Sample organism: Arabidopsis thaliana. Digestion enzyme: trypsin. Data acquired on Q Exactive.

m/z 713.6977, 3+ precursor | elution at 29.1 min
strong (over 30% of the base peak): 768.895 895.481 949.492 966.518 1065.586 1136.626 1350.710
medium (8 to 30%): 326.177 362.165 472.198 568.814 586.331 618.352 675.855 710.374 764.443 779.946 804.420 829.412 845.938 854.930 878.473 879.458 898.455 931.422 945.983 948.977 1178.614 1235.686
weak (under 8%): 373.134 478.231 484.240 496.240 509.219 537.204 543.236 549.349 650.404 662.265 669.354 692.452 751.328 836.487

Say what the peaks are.
966.518 is y8 | 1136.626 is y10 | 1065.586 is y9 | 768.895 is y14^2 | 949.492 is y8-NH3 | 1350.710 is y12 | 895.481 is y7 | 804.420 is y15^2 | 854.930 is y16^2 | 898.455 is y17^2 | 764.443 is y6 | 948.977 is y18^2 | 1235.686 is y11 | 568.814 is y10^2 | 845.938 is y16-H2O^2 | 618.352 is y11^2 | 675.855 is y12^2 | 373.134 is int. AGED | 650.404 is y5 | 549.349 is y4

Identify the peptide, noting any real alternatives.
ELTSTAGEDVAVAMNTFVKR (prob. 99%)

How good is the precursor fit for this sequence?
Since the calculated m/z is 713.6965, the error works out to +1.6 ppm.

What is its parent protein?
At1g63610 (F24D7.19, Q9CAC8), residues 257 to 276 (other genes whose proteins hold it: 2).